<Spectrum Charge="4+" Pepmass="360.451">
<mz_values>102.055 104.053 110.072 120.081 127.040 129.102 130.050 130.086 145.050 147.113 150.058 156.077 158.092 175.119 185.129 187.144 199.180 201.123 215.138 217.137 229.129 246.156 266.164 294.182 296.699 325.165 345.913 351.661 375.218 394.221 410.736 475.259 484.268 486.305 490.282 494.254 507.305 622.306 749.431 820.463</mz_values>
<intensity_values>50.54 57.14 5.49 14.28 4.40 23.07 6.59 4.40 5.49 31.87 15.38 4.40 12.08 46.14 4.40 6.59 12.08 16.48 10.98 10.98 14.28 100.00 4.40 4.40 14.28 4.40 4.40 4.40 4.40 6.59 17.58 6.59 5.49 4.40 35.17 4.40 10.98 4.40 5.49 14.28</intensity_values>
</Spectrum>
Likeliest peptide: KHQLLEAEMLAR, probability 99%
PTMs: none; Molecular formula: C62H107N19O18S; Share of listed intensity explained: 65%; Cleavages seen: 8 of 11; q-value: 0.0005; Protein: Spectrin alpha chain, erythrocytic 1 (Spta1, P08032); Species: Mus musculus; Stretches of unproven order: K1-H2, L5-E6, M9-L10
Peak annotations: imm(E) (102.055); imm(M) (104.053); imm(H) (110.072); y(1)-NH3 (158.092); y(1) (175.119); int(LA) (185.129); y(2)-NH3 (229.129); y(2) (246.156); b(2) (266.164); b(6)++ (375.218); b(3) (394.221); b(7)++ (410.736); b(8)++ (475.259); y(4) (490.282); b(4) (507.305); b(6) (749.431); b(7) (820.463)

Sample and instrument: The analysed material came from Mus musculus. Experimental condition: material: brain. For digestion, trypsin was used. The mass spectrometer was Q Exactive.